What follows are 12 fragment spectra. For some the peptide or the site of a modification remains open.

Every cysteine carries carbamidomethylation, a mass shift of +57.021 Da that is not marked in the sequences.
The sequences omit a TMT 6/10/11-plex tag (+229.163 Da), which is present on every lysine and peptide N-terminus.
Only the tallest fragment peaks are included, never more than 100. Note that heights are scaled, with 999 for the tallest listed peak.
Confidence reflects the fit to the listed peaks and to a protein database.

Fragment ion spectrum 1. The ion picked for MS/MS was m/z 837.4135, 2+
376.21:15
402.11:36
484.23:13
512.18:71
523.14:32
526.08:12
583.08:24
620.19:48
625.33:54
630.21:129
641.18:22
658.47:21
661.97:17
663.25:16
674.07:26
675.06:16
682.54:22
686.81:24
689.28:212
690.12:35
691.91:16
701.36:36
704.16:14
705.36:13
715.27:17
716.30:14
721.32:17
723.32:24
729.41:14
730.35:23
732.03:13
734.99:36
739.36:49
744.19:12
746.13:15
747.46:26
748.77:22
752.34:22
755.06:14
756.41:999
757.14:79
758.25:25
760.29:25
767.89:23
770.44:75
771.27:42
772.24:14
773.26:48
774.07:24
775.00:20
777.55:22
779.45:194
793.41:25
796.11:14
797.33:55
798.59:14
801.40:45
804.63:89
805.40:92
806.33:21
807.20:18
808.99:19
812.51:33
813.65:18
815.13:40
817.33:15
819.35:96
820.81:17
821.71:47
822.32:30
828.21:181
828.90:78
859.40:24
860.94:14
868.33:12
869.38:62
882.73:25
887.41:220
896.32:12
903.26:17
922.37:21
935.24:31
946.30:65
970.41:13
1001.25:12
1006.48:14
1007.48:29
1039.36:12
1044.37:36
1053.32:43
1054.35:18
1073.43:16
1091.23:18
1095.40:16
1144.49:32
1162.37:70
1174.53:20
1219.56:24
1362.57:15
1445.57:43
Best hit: GDLDASVPS(+79.97)M(+15.99)K
Conf.: 75%
Not ruled out: GDLDAS(+79.97)VPSM(+15.99)K, 25%
Too few site-determining ions to place the modification firmly.
Fragment assignments (first sequence): 402.11 = b2 | 630.21 = b4 | 689.28 = y4-H3PO4 | 701.36 = b5 | 828.21 = p-H2O++ | 887.41 = b7 | 1044.37 = y7 | 1174.53 = y9-H3PO4

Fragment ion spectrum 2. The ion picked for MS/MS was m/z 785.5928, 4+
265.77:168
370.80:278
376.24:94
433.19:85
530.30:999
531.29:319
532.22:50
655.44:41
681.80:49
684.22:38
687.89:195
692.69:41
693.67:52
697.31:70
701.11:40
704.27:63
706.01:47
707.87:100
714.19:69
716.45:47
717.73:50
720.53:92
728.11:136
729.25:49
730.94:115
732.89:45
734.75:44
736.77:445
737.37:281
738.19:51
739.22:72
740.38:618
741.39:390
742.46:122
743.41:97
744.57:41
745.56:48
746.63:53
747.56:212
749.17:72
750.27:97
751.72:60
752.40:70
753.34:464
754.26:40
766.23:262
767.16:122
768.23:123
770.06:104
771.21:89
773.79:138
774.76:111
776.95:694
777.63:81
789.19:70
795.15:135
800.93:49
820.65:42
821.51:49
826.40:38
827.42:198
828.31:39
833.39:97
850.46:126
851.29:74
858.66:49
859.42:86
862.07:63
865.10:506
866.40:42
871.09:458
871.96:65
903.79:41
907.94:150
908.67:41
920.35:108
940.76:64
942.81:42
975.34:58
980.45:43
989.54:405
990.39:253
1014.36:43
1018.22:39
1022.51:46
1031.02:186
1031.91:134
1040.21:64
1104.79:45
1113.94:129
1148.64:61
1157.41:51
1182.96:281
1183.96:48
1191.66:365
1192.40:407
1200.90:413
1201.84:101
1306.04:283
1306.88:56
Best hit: LDSSEM(+15.99)DHS(+79.97)ENEDYTM(+15.99)SSPLPGK
Conf.: 45%
Not ruled out: LDS(+79.97)SEM(+15.99)DHSENEDYTM(+15.99)SSPLPGK, 25%; LDSS(+79.97)EM(+15.99)DHSENEDYTM(+15.99)SSPLPGK, 25%
Too few site-determining ions to place the modification firmly.
Fragment assignments (first sequence): 265.77 = y3++ | 370.80 = y5++ | 376.24 = y1 | 433.19 = y2 | 530.30 = y3 | 531.29 = y3 isotope | 736.77 = b11-H3PO4++ | 740.38 = y5 | 827.42 = y6 | 828.31 = y6 isotope | 850.46 = b12++ | 907.94 = b13++ | 989.54 = b14++ | 1031.02 = b15-H2O++ | 1200.90 = b18++

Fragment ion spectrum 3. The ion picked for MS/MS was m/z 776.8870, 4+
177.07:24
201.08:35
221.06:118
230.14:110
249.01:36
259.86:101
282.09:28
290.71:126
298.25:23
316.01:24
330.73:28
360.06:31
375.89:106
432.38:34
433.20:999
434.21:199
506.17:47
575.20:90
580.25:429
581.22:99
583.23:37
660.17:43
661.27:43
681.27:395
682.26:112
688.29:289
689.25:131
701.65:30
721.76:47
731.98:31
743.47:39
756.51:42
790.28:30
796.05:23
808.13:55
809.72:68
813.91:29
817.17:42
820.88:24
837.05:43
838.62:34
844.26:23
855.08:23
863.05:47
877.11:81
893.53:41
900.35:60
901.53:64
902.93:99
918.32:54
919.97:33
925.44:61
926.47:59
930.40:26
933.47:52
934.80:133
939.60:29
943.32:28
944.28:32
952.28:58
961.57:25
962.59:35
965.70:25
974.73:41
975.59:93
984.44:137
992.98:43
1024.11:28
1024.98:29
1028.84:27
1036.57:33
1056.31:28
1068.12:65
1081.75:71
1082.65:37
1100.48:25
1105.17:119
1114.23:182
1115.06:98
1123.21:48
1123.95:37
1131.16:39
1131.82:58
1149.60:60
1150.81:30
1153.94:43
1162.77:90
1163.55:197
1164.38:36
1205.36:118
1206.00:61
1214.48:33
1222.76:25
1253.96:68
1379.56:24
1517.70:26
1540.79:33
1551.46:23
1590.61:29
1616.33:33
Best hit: FES(+79.97)IPDM(+15.99)LELDHLTVSGDVTFGK
Conf.: 60%
Not ruled out: FESIPDM(+15.99)LELDHLTVS(+79.97)GDVTFGK, 25%; FESIPDM(+15.99)LELDHLT(+79.97)VSGDVTFGK, 10%
Too few site-determining ions to place the modification firmly.
Fragment assignments (first sequence): 290.71 = y3++ | 375.89 = y1 | 433.20 = y2 | 434.21 = y2 isotope | 506.17 = b2 | 575.20 = b3-H3PO4 | 580.25 = y3 | 581.22 = y3 isotope | 681.27 = y4 | 682.26 = y4 isotope | 688.29 = b4-H3PO4 | 689.25 = b4-H3PO4 isotope | 877.11 = b12++ | 900.35 = b6-H3PO4 | 933.47 = b13++ | 934.80 = b14-H3PO4++ | 952.28 = y7 | 984.44 = b15-H3PO4++ or b14++ | 1105.17 = b17++ | 1114.23 = b18-H3PO4++ | 1162.77 = b18++ | 1517.70 = b11-H3PO4

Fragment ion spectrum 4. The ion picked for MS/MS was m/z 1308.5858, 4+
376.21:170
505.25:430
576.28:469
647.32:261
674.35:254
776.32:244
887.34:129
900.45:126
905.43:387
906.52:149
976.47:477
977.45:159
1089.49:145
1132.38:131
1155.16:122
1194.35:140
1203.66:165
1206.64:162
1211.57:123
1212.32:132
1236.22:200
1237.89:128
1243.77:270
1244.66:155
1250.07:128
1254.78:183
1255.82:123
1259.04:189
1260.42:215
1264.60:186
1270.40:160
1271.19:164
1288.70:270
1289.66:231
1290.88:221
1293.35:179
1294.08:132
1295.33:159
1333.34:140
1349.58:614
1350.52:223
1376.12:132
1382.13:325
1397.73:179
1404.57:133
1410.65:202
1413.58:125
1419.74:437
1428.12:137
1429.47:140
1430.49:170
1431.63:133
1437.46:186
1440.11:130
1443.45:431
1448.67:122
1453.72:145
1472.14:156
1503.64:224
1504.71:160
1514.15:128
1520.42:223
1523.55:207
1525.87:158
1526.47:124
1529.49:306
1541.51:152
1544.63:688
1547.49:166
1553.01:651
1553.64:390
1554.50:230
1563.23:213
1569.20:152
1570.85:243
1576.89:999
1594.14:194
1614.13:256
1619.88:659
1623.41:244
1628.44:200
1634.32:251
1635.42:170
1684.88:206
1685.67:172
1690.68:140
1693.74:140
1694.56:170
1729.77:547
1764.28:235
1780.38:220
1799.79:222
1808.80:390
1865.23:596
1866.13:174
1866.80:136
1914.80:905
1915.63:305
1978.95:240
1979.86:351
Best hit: no peptide assigned

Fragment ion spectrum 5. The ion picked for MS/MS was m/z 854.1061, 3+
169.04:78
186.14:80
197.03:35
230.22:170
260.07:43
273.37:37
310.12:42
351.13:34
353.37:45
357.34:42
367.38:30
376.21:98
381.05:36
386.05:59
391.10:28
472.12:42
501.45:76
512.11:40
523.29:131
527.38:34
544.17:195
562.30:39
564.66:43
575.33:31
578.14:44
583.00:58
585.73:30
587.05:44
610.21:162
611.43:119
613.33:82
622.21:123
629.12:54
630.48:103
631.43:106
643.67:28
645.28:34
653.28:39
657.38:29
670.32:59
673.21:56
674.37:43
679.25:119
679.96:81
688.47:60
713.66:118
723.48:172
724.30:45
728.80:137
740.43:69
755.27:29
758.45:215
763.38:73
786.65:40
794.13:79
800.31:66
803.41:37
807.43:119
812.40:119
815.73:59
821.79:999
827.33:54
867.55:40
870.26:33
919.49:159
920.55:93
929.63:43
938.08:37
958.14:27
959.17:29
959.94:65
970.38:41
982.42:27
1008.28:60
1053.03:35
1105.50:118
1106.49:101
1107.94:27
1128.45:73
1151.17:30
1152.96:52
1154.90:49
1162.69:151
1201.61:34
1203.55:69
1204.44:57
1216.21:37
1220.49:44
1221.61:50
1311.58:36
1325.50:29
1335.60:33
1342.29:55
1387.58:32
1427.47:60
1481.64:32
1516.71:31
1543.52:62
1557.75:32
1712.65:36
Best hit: AQDTISRGS(+79.97)DDSVPVISFK
Conf.: 85%
Not ruled out: AQDTIS(+79.97)RGSDDSVPVISFK, 10%
Too few site-determining ions to place the modification firmly.
Molecular formula: C102[13C]8H181N26[15N]2O39P; Mass error: -0.9 ppm; Cleavages seen: 9 of 18
Fragment assignments (first sequence): 376.21 = y1 | 523.29 = y2 | 544.17 = b3 | 610.21 = y3 | 613.33 = b9++ | 622.21 = b10-H3PO4++ | 645.28 = b4 | 679.25 = b11-H3PO4++ | 723.48 = y4 | 724.30 = y4 isotope | 728.80 = b11++ | 740.43 = b5-H2O | 758.45 = b5 | 812.40 = b13-H2O++ | 821.79 = p-H3PO4+++ | 827.33 = b6-H2O | 919.49 = y6 or b15++ | 959.94 = y16-H3PO4++ | 970.38 = b17-H3PO4++ | 1105.50 = y8 | 1106.49 = y8 isotope | 1335.60 = y10

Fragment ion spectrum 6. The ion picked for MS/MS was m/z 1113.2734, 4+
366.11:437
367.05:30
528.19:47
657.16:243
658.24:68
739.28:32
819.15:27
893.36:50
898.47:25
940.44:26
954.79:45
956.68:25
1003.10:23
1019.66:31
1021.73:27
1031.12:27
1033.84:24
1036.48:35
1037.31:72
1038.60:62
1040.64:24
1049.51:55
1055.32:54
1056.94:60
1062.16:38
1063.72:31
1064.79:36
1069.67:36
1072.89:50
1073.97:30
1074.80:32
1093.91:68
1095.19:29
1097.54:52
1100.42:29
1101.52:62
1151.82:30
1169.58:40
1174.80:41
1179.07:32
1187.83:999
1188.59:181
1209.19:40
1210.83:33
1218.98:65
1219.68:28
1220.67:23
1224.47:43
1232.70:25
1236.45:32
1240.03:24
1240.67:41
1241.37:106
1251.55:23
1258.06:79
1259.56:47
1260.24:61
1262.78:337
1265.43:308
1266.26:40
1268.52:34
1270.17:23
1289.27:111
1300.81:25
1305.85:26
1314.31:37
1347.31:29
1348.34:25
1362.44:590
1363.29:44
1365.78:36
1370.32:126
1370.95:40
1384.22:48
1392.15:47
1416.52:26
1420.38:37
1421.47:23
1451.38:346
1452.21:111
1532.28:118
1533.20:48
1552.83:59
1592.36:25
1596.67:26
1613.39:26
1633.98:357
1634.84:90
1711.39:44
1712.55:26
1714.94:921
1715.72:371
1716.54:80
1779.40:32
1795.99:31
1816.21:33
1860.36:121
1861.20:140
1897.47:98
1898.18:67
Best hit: no peptide assigned

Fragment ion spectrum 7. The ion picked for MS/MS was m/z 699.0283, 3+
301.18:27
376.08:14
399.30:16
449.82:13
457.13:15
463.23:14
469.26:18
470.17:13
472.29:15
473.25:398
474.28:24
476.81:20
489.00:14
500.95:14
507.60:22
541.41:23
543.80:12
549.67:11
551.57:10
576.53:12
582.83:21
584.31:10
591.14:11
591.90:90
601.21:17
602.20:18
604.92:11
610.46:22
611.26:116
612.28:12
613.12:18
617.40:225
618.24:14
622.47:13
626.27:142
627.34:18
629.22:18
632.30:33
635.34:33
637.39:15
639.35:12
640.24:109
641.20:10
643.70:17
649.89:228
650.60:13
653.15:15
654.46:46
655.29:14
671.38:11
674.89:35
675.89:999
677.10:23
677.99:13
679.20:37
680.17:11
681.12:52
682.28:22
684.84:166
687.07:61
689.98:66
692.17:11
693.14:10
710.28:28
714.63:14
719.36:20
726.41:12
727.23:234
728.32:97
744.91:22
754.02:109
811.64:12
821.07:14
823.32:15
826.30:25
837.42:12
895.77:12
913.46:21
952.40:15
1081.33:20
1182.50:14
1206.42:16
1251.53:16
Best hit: APAGPSLEETSVSS(+79.97)PK
Conf.: 95%
Molecular formula: C82[13C]8H150N19[15N]2O33P; Mass error: -1.0 ppm; Cleavages seen: 8 of 15
Fragment assignments: 301.18 = b1 | 473.25 = y2 | 474.28 = y2 isotope | 476.81 = b8++ | 507.60 = y7++ | 541.41 = b9++ | 582.83 = b10-H2O++ | 591.90 = b10++ | 626.27 = b11-H2O++ | 635.34 = b11++ | 640.24 = y3 | 641.20 = y3 isotope | 675.89 = b12-H2O++ | 727.23 = y4 | 826.30 = y5 | 913.46 = y6

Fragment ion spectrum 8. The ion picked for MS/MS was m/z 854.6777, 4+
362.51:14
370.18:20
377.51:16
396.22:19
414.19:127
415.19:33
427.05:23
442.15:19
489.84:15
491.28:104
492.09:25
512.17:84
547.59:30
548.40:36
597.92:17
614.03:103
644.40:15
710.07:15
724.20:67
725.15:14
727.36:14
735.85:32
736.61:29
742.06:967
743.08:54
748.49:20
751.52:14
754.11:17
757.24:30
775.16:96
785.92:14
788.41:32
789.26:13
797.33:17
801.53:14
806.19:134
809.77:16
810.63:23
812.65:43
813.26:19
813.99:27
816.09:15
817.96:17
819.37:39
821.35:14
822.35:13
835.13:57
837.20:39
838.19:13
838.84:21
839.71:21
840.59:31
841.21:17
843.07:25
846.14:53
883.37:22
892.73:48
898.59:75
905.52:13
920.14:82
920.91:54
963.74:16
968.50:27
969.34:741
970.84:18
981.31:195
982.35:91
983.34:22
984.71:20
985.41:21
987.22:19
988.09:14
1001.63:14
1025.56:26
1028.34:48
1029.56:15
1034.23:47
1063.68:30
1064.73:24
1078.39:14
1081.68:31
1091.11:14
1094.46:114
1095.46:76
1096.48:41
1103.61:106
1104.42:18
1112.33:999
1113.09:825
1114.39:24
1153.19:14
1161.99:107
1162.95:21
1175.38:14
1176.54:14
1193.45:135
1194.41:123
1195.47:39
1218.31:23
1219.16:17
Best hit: TT(+79.97)PDQELVPASEPVWERPWSVEEIRR
Conf.: 75%
Not ruled out: T(+79.97)TPDQELVPASEPVWERPWSVEEIRR, 25%
Too few site-determining ions to place the modification firmly.
Fragment assignments (first sequence): 414.19 = b2-H3PO4 | 415.19 = b2-H3PO4 isotope | 491.28 = b6++ | 512.17 = b2 | 724.20 = b4 | 725.15 = b4 isotope | 742.06 = y18+++ | 883.37 = b6-H3PO4 | 920.14 = y14++ | 981.31 = b6 | 982.35 = b6 isotope | 1063.68 = y17++ | 1094.46 = b7 | 1112.33 = y18++ | 1161.99 = y19++ | 1193.45 = b8 | 1194.41 = b8 isotope

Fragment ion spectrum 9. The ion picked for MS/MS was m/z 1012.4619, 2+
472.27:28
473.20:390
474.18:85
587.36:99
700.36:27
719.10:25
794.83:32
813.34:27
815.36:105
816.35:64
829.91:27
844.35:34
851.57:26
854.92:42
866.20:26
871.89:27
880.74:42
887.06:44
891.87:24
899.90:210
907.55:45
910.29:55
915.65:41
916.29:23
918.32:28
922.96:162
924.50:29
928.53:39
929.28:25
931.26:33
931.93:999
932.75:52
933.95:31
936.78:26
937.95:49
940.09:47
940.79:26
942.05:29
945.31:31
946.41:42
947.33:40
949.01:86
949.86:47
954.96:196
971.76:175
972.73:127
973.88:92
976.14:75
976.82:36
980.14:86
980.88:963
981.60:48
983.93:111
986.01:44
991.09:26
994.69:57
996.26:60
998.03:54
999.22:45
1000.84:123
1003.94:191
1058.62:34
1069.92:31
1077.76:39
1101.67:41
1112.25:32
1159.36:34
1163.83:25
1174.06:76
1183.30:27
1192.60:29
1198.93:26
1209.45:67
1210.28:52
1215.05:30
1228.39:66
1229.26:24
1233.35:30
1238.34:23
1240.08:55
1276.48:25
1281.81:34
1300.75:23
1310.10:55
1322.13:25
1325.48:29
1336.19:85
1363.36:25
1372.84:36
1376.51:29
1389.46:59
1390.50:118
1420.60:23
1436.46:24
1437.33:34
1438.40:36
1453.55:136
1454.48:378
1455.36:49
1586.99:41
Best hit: LEDLDTCM(+15.99)M(+15.99)T(+79.97)PK
Conf.: 90%
Not ruled out: LEDLDT(+79.97)CM(+15.99)M(+15.99)TPK, 10%
Too few site-determining ions to place the modification firmly.
Molecular formula: C75[13C]8H141N16[15N]2O31PS3; Mass error: -1.3 ppm; Cleavages seen: 6 of 11
Fragment assignments (first sequence): 472.27 = b2 | 473.20 = y2 | 474.18 = y2 isotope | 587.36 = b3 | 700.36 = b4 | 815.36 = b5 | 816.35 = b5 isotope | 916.29 = b6 | 1209.45 = y7 | 1210.28 = y7 isotope | 1420.60 = y9-NH3 | 1453.55 = b10-H3PO4 | 1454.48 = y10-H3PO4 | 1455.36 = y10-H3PO4 isotope

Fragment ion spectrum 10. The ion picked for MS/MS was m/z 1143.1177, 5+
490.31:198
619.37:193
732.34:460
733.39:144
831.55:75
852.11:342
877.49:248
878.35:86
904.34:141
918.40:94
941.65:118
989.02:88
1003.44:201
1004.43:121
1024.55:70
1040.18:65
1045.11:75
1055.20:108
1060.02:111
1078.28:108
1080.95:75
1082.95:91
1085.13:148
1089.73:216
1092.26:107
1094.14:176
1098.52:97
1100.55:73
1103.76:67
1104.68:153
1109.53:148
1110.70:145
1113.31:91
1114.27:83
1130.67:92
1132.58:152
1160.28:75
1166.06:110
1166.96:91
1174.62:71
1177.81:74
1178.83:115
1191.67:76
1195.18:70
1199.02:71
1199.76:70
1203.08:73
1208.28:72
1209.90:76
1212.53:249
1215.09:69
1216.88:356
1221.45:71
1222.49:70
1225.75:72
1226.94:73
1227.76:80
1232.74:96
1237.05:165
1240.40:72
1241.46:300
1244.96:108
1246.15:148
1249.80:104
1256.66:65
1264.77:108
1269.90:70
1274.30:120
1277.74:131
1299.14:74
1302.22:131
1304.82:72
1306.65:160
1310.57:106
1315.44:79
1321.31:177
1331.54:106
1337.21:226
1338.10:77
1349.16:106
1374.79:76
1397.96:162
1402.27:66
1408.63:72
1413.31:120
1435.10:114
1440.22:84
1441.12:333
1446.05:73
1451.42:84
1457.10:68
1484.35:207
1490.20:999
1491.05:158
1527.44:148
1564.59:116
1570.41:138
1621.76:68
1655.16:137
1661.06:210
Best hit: TEDESLVENNDNIDETEGS(+79.97)EEDDKENDKTEEM(+15.99)PNDSVLENK
Conf.: 45%
Not ruled out: TEDESLVENNDNIDETEGSEEDDKENDKT(+79.97)EEM(+15.99)PNDSVLENK, 30%; TEDESLVENNDNIDETEGSEEDDKENDKTEEM(+15.99)PNDS(+79.97)VLENK, 10%; TEDESLVENNDNIDET(+79.97)EGSEEDDKENDKTEEM(+15.99)PNDSVLENK, 10%
Too few site-determining ions to place the modification firmly.
Fragment assignments (first sequence): 490.31 = y2 | 619.37 = y3 | 732.34 = y4 | 733.39 = y4 isotope | 831.55 = y5 | 852.11 = b13++ | 904.34 = b6 | 918.40 = y6 | 1003.44 = b7 | 1004.43 = b7 isotope | 1132.58 = b8 | 1256.66 = b20-H2O++ | 1413.31 = y30+++ | 1441.12 = b31+++ | 1490.20 = b32+++ | 1527.44 = y20++ or y33+++

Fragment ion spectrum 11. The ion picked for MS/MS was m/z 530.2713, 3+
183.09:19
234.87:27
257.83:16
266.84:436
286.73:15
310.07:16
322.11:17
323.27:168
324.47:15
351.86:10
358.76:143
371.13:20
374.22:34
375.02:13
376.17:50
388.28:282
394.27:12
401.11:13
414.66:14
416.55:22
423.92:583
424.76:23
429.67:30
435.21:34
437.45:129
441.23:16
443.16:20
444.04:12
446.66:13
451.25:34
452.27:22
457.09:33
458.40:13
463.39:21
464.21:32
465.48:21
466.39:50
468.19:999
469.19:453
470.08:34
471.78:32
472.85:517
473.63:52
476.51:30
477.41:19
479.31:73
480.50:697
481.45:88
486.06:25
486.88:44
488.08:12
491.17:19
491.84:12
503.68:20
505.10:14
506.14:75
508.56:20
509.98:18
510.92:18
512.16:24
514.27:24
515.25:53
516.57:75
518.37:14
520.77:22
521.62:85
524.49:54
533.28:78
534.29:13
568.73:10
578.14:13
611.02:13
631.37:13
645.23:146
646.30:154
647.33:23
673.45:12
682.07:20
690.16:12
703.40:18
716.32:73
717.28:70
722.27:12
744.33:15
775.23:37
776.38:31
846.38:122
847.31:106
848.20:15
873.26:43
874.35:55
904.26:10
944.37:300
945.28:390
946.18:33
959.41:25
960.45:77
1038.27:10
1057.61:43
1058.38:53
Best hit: TVS(+79.97)FEALPIM(+15.99)R
Conf.: 70%
Not ruled out: T(+79.97)VSFEALPIM(+15.99)R, 25%
Too few site-determining ions to place the modification firmly.
Fragment assignments (first sequence): 266.84 = y4++ | 323.27 = y5++ | 358.76 = y6++ | 388.28 = b5-H3PO4++ | 435.21 = y3 | 437.45 = b5++ | 472.85 = b6++ | 480.50 = b7-H3PO4++ | 645.23 = y5 | 646.30 = b4-H3PO4 | 647.33 = b4-H3PO4 isotope | 716.32 = y6 | 846.38 = b6-H3PO4 | 873.26 = b5 | 944.37 = b6 | 959.41 = b7-H3PO4 | 1057.61 = b7

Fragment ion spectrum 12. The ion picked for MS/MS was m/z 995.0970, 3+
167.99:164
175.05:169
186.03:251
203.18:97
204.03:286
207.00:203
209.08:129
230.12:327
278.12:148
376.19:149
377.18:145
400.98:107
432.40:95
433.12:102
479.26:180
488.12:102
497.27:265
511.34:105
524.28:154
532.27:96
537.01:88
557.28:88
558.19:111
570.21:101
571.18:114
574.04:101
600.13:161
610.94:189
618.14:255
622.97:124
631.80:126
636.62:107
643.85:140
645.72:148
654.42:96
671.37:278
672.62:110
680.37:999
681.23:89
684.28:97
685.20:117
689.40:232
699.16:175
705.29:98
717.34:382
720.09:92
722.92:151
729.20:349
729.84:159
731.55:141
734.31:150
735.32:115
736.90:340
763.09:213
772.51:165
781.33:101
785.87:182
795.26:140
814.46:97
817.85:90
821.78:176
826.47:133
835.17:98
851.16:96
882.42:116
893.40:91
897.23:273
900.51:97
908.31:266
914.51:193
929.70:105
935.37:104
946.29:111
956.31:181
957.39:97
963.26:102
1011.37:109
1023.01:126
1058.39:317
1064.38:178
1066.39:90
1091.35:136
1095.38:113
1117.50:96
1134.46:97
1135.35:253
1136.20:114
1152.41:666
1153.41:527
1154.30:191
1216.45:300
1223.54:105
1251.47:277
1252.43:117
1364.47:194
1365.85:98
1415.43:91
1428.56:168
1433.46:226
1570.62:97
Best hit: FFSS(+79.97)ETTAAHS(+79.97)LVGTPYYM(+15.99)SPER
Conf.: 50%
Not ruled out: FFSSET(+79.97)TAAHS(+79.97)LVGTPYYM(+15.99)SPER, 25%; FFSSETT(+79.97)AAHS(+79.97)LVGTPYYM(+15.99)SPER, 15%
Too few site-determining ions to place the modification firmly.
Fragment assignments (first sequence): 175.05 = y1 | 400.98 = y3 | 488.12 = y4 | 524.28 = b2 | 645.72 = b10-H3PO4++ | 680.37 = b4-H3PO4 | 681.23 = b4-H3PO4 isotope | 729.20 = b11-H3PO4++ | 785.87 = b12-H3PO4++ or y20-H2O+++ | 835.17 = b12++ or b13-H3PO4++ | 914.51 = b15-H3PO4++ | 963.26 = b15++ or b16-H3PO4++ | 1011.37 = b7-H3PO4 | 1058.39 = y8 | 1091.35 = b7-H2O | 1152.41 = a8 | 1216.45 = y10 | 1251.47 = b9 | 1252.43 = b9 isotope | 1428.56 = y12 | 1570.62 = b12-H3PO4

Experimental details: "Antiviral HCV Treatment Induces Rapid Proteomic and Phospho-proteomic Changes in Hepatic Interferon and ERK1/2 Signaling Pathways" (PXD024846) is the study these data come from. The sample derives from Homo sapiens. MS instrument: Orbitrap Fusion. The fragment scans are low resolution (about ±0.5 m/z).